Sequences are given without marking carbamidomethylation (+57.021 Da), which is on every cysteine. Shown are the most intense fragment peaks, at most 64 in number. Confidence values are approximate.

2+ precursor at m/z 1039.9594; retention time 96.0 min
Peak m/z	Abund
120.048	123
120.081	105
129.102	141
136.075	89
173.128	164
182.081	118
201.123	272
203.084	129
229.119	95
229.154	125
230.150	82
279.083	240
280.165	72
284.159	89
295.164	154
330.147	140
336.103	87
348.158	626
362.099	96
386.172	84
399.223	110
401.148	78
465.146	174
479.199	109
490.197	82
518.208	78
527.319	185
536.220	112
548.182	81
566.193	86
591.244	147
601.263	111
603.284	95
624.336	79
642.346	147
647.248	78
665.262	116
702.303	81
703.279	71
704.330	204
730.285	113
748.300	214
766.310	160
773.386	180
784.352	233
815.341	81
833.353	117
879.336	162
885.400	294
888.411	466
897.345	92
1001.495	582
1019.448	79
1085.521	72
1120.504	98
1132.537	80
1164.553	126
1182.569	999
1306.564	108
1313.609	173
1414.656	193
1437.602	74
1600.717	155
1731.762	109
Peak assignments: 182.081 is y1 +Y | 295.164 is y2 +L | 784.352 is y6 | 885.400 is y7 +T | 1085.521 is y9 +SI | 1182.569 is y10 +P | 1313.609 is y11 +M | 1414.656 is y12 +T | 1600.717 is y14 +GE | 1731.762 is y15 +M | 201.123 is b2 +SL | 348.158 is b3 +M[Oxidation] | 479.199 is b4 +M | 536.220 is b5 +G | 665.262 is b6 +E | 766.310 is b7 +T | 897.345 is b8 +M | 1164.553 is y10-H2O | 284.159 is b3-CH4SO | 330.147 is b3-H2O | 518.208 is b5-H2O | 601.263 is b6-CH4SO | 647.248 is b6-H2O | 748.300 is b7-H2O | 833.353 is b8-CH4SO | 879.336 is b8-H2O | 173.128 is a2 | 229.119 is int(DL) | 230.150 is int(TK) | 279.083 is int(M[Oxidation]M) | 336.103 is int(M[Oxidation]MG) | 362.099 is int(DMD) | 399.223 is int(PSIT) | 465.146 is int(M[Oxidation]MGE) | 490.197 is int(KDMD) | 527.319 is int(PSITK) | 642.346 is int(PSITKD) | 136.075 is immonium Y
Peptide call: SLM[Oxidation]MGETMPSITKDMDLY
Certainty: 99%
Modified residues: oxidation on M3; Formula: C87H143N19O31S4; Precursor mass error: -1.8 ppm; Explained intensity: 65%; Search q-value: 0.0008; Taxon: Homo sapiens; Order not shown by the fragments: S1-L2, S10-I11, K13-D16

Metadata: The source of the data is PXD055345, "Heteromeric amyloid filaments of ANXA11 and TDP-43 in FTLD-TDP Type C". The origin of the sample is Homo sapiens. Sample conditions: material: prefrontal cortex, sarkosyl-insoluble filament extract; clinical group: FTLD-TDP type C; extract: sarkosyl-insoluble, chymotrypsin digest; fraction: 4. The proteins had been digested by chymotrypsin. MS/MS on Q Exactive Plus, fragmentation by HCD.